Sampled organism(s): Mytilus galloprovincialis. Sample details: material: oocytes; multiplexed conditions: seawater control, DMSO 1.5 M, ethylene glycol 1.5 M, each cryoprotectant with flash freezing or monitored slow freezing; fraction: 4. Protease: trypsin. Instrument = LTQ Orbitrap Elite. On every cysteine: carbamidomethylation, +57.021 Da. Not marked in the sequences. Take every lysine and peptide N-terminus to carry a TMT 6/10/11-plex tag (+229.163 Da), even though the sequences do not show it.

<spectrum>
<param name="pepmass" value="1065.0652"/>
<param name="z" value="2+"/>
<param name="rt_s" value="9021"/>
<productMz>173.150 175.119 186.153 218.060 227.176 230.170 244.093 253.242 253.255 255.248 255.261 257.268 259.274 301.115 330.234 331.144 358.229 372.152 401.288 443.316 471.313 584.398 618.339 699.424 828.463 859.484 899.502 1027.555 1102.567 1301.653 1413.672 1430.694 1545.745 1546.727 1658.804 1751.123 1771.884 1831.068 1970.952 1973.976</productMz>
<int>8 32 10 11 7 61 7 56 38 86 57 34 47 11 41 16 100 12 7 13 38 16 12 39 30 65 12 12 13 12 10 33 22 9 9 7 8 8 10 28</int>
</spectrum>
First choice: QILDEAQAGDQIGCLLR, probability 99%
PTMs: only the fixed ones; Elemental formula: C87[13C]4H154N25[15N]O30S; Calculated monoisotopic mass: 2128.1149 Da; Bonds covered: 11 of 16; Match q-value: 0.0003; Protein match: Elongation factor Tu, mitochondrial (MGAL_10B052720, A0A8B6EGY0); Position in protein: 305-321; Taxon: Mytilus galloprovincialis; Measured neutral mass: 2128.116 Da; Stretches of unproven order: A8-D10, Q11-I12, G13-C14
What each peak is: 175.12 (y1); 218.06 (int. GC); 227.18 (int. IL); 230.17 (whole tag); 244.09 (int. DQ); 301.12 (int. GDQ); 330.23 (a1); 331.14 (int. IGC); 358.23 (b1); 372.15 (int. QAGD); 401.29 (y3); 443.32 (a2); 471.31 (b2); 584.40 (b3); 618.34 (y5); 699.42 (b4); 828.46 (b5); 859.48 (y7); 899.50 (b6); 1027.56 (b7); 1102.57 (y10); 1301.65 (y12); 1413.67 (y13-NH3); 1430.69 (y13); 1545.75 (y14); 1658.80 (y15); 1771.88 (y16)